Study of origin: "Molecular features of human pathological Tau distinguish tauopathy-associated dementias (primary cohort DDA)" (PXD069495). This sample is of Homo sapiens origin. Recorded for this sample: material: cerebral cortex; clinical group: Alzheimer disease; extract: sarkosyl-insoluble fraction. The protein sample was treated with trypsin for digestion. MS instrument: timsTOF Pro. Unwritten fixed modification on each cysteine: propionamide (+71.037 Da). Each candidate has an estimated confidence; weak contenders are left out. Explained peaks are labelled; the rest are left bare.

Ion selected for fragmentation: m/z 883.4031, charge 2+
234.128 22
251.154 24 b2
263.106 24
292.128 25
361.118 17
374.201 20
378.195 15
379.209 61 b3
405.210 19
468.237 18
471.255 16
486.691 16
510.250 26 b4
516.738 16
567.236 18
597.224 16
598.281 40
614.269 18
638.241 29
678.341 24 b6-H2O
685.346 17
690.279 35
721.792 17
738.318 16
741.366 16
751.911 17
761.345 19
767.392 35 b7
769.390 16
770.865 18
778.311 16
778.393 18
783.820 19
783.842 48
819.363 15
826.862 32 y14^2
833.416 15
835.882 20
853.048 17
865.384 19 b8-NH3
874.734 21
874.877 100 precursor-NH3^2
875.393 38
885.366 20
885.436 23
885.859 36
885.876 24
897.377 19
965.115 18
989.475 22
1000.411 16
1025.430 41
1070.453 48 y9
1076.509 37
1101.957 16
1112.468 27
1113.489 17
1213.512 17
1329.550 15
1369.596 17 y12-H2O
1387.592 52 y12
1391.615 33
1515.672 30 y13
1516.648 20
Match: LHQMSVADSGEYVCR
Chance of being right: 90%
Other candidates: none
PTMs: only the fixed ones; Precursor error: -0.4 ppm; Bond coverage: 6 of 14; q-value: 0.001; Protein's organism: Homo sapiens